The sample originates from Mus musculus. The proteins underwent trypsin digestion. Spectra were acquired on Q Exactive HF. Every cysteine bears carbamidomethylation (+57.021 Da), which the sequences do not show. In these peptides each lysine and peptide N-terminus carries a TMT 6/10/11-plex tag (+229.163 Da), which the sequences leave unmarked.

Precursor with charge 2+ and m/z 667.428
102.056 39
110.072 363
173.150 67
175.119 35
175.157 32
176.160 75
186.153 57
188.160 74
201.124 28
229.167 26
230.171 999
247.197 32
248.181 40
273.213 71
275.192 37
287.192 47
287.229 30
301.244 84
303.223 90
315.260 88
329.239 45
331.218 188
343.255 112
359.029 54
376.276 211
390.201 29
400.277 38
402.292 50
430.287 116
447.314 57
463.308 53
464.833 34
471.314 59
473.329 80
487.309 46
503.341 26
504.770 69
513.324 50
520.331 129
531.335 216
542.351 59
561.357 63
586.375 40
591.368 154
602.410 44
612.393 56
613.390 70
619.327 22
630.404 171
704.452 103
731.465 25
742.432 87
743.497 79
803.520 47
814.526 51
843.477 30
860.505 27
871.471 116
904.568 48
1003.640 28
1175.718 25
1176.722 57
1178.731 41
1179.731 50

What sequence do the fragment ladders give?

The precursor has m/z 667.428 and charge 2+, which gives a neutral mass of 1332.841 Da.

y ladder, read from the C-terminal end, beginning with water plus a proton (19.018):
y1 376.276: +357.258 = K(+229.16)
y2 463.308: +87.032 = S
y3 520.331: +57.023 = G
y4 591.368: +71.037 = A
y5 704.452: +113.084 = L/I
y6 803.520: +99.068 = V
y7 904.568: +101.048 = T
y8 1003.640: +99.072 = V
From: last y ion; to: whole peptide (MH+); difference: 330.21 = T with the terminal +229.16

Starting from a proton (1.007), the b series reads from the N-terminus:
b1 331.218: +330.211 = T with the terminal +229.16
b2 430.287: +99.069 = V
b3 531.335: +101.048 = T
b4 630.404: +99.069 = V
b6 814.526: +184.122 = perhaps A + L/I (order unknown)
The whole peptide (MH+ - H2O) lies 501.31 above the last b ion, matching an open gap

The peptide TVTVIAGSK is the match, with a theoretical mass of 1332.838 Da. Caveat: nothing in these steps tells L from I.

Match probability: 99%
Annotation: 376.276 -> y1; 463.308 -> y2; 520.331 -> y3; 591.368 -> y4; 704.452 -> y5; 803.520 -> y6; 904.568 -> y7; 1003.640 -> y8; 331.218 -> b1; 430.287 -> b2; 531.335 -> b3; 630.404 -> b4; 814.526 -> b6; 513.324 -> b3-H2O; 612.393 -> b4-H2O; 303.223 -> a1; 402.292 -> a2; 503.341 -> a3; 602.410 -> a4; 230.171 -> tag ion